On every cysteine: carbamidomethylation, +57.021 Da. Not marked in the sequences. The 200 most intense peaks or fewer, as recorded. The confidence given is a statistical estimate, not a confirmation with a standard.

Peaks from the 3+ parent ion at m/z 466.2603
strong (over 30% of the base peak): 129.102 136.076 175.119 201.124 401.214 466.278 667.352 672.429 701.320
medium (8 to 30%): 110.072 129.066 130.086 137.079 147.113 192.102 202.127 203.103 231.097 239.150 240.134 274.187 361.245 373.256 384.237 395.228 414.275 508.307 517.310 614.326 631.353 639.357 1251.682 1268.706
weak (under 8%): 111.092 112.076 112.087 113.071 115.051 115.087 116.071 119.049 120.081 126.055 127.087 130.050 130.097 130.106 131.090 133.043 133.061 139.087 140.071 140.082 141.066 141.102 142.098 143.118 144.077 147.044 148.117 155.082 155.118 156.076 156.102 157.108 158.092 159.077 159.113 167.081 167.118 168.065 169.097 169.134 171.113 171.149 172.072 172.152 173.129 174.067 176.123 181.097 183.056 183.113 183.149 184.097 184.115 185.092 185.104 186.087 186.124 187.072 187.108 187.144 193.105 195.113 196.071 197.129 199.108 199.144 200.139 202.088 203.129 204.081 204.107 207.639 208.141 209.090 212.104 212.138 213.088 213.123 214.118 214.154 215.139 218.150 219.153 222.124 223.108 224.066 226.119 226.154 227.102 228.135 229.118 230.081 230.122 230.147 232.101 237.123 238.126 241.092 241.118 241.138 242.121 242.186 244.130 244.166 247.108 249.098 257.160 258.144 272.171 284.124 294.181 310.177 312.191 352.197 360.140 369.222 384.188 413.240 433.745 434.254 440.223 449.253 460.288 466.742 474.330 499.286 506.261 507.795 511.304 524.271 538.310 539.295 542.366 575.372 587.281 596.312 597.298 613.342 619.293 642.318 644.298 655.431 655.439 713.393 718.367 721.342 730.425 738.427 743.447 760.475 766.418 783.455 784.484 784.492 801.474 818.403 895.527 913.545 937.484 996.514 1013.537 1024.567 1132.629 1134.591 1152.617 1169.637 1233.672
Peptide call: GAVRPGEVNGSVVR
Confidence: confident
Mass error: +0.6 ppm
Share of listed intensity explained: 24%
Backbone bonds with an ion: 11 of 13
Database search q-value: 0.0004
Residues whose order the peaks leave open: G1-A2, P5-G6
Identified fragments:
mz,ion
112.087,imm. R-NH3
129.066,b2
157.108,y1-H2O
158.092,y1-NH3
175.119,y1
176.123,y1 isotope
200.139,a3
226.119,int. GSV-H2O
228.135,b3
244.130,int. GSV
257.160,y2-NH3
274.187,y2
284.124,int. PGE
373.256,y3
384.237,b4
440.223,int. RPGE
460.288,y4
517.310,y5
538.310,b6
613.342,y6-H2O
614.326,y6-NH3
631.353,y6
639.357,a7
667.352,b7
713.393,y7-NH3
730.425,y7
738.427,a8
766.418,b8
937.484,b10
996.514,y10-NH3
1013.537,y10
1152.617,y11-NH3
1169.637,y11
1251.682,y12-NH3
1268.706,y12

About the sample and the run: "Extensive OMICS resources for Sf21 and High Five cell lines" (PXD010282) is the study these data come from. The study covers Spodoptera frugiperda and Trichoplusia ni. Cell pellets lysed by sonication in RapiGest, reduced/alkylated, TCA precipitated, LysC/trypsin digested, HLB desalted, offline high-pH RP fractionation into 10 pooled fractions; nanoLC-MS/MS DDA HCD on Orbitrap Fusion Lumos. Experimental condition: strain: Sf21; material: cells; extract: tryptic peptides, high pH reversed-phase prefractionated; method: MaxQuant Andromeda peak list, HCD FTMS. Proteins were digested with trypsin. Charge deconvolution was applied to those fragments whose charge was readable.